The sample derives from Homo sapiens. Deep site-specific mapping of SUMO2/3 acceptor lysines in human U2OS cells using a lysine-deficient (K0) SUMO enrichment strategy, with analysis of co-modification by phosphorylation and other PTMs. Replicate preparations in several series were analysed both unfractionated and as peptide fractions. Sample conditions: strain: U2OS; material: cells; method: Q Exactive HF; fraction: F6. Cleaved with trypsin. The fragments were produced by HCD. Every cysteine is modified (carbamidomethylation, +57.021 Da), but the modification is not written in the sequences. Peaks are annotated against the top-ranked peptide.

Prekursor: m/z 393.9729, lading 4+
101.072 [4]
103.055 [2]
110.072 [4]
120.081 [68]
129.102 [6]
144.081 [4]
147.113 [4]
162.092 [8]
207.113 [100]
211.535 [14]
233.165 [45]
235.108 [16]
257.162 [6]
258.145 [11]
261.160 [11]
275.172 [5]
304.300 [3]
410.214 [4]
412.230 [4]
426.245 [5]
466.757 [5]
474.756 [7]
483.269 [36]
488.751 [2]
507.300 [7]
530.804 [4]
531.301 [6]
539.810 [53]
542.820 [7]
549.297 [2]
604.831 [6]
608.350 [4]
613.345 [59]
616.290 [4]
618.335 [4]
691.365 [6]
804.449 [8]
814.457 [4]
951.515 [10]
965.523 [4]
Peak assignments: 101.072 -> imm Q | 110.072 -> imm H | 120.081 -> imm F | 129.102 -> y1-H2O | 147.113 -> y1 | 207.113 -> a2 | 233.165 -> FI-CO internal | 235.108 -> b2 | 257.162 -> y2-H2O | 258.145 -> y2-NH3 | 261.160 -> FI internal | 275.172 -> y2 | 412.230 -> y3 | 426.245 -> y7 2+ | 474.756 -> b8-NH3 2+ | 483.269 -> b8 2+ | 530.804 -> y9-H2O 2+ | 531.301 -> y9-NH3 2+ | 539.810 -> y9 2+ | 604.831 -> y10-NH3 2+ | 608.350 -> b5 | 613.345 -> y10 2+ | 965.523 -> b8
Candidate: SFIFINSRPVHQK, 99%
Modified residues: none
Precursor mass error: +3.3 ppm
Share of listed intensity explained: 83%
Bonds covered: 9 of 12
Observed mass: 1571.862 Da